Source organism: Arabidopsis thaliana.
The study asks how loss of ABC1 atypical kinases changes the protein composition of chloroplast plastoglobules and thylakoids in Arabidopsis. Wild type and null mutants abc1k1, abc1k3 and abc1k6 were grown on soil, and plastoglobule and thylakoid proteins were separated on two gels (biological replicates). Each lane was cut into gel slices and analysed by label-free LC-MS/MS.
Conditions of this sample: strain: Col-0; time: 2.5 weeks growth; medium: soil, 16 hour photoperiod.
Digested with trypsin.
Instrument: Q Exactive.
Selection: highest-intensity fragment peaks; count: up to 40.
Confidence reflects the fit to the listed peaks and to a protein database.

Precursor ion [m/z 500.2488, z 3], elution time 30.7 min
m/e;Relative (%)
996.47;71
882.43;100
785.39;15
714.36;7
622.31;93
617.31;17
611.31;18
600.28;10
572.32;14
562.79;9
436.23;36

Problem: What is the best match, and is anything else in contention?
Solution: YNPKNPYWFNR [confident]

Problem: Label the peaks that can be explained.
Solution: 436.23 y3; 622.31 y4; 882.43 y6; 996.47 y7; 562.79 y8++; 611.31 y9++; 617.31 b5; 714.36 b6; 600.28 b5-NH3

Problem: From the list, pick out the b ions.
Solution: b5 and b6.

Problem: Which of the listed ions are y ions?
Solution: y3, y4, y6, y7, y8 and y9.